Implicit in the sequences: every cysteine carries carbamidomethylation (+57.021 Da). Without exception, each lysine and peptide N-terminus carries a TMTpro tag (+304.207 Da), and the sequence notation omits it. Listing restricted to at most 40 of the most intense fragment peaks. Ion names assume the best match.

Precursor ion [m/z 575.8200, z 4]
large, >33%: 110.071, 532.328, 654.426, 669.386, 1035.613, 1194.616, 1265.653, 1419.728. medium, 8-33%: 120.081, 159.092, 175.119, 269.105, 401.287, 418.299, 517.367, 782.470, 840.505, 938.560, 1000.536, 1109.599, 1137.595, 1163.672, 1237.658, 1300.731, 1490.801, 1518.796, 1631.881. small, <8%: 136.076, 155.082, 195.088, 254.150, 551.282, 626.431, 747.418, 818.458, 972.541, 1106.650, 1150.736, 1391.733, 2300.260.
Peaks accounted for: 175.12 y1+ +R, 401.29 y3+ +LL, 532.33 y4+ +M, 669.39 y5+ +H, 782.47 y6+ +I, 938.56 y8+ +GV, 1035.61 y9+ +P, 1106.65 y10+ +A, 1163.67 y11+ +G, 1300.73 y12+ +H, 418.30 b1+ +L, 517.37 b2+ +V, 654.43 b3+ +H, 840.51 b4+ +W, 1000.54 b5+ +C, 1137.60 b6+ +H, 1194.62 b7+ +G, 1265.65 b8+ +A, 1419.73 b10+ +PG, 1518.80 b11+ +V, 1631.88 b12+ +I, 626.43 a3+, 972.54 a5+, 1109.60 a6+, 1237.66 a8+, 1391.73 a10+, 1490.80 a11+, 2300.26 prec+, 155.08 int(PG), 195.09 int(HG), 254.15 int(PGV), 269.11 int(HM), 110.07 immonium H, 159.09 immonium W
Possible peptides: {"LVHWCHGAPGVIHMLLR": "confident"}
Mods: only the fixed ones | Elemental formula: C99[13C]7H167N29[15N]2O22S2 | Explained intensity: 96% | Order taken from the database: none

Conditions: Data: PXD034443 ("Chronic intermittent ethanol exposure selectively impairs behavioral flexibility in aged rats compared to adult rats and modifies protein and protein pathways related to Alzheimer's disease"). The biological source of the sample is Rattus norvegicus. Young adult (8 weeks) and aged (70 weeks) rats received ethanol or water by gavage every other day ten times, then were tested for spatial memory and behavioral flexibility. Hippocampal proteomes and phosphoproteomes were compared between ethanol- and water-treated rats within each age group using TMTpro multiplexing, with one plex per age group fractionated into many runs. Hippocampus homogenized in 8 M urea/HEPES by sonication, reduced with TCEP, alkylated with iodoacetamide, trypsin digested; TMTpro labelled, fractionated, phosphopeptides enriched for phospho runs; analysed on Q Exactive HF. Conditions of this sample: material: hippocampus; time: aged (70 weeks old at start); tmt mix: ethanol gavage and water gavage rats; fraction: 2. Digestion enzyme: trypsin. The instrument in this experiment was Q Exactive HF.